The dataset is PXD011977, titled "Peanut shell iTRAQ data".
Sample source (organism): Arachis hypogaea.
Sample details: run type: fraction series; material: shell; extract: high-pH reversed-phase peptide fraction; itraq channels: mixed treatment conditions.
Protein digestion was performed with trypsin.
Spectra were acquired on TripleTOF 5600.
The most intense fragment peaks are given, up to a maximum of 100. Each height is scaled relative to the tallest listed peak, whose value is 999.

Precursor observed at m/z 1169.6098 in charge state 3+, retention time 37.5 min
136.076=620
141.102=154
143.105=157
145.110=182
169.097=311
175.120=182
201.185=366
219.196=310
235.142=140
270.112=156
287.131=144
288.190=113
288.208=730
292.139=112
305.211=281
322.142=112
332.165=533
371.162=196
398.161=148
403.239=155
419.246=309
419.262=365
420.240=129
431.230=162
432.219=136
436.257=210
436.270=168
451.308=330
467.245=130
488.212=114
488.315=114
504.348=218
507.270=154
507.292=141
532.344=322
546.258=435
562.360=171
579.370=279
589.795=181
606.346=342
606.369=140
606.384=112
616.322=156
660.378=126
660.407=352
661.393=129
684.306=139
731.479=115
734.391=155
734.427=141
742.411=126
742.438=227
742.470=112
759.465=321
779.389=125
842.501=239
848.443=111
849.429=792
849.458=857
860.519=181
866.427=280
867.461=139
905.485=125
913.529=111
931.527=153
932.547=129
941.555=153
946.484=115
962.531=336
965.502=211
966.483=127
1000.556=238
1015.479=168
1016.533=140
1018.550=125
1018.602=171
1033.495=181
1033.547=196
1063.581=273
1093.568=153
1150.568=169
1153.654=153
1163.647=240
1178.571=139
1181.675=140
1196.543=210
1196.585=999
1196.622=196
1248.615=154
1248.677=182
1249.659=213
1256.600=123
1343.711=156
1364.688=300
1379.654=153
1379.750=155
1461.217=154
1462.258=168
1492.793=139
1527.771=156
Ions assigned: y(2) +QK[iTRAQ8plex] 579.370, y(3) +Y 742.438, y(5) +GY 962.531, y(6) +T 1063.581, y(8) +GQ 1248.677, y(10) +IM 1492.793, b(1) +[iTRAQ8plex]-M 436.257, b(2) +A 507.292, b(3) +V 606.369, b(4) +Q 734.427, b(5) +D 849.458, b(6) +P 946.484, b(7) +S 1033.547, b(8) +Y 1196.585, b(10) +PA 1364.688, b(11) +Y 1527.771, y(2)-NH3 562.360, y(8)-NH3^2+ 616.322, b(8)-H2O 1178.571, internal TGY 322.142, internal YPA 332.165, internal PAYV 431.230, internal PAYVD 546.258, imm(Y) 136.076
Peptide: [iTRAQ8plex]-MAVQDPSYPAYVDSSVIMGQTGYYQK[iTRAQ8plex]
Certainty: 0.99
Alternative assignments: none close
Modified residues: an iTRAQ 8-plex tag on the N-terminus and an iTRAQ 8-plex tag on K26; Elemental formula: C143[13C]14H240N36[15N]2O48S2; Calculated mass: 3505.7359 Da; Error: +20.4 ppm; Matched intensity: 32%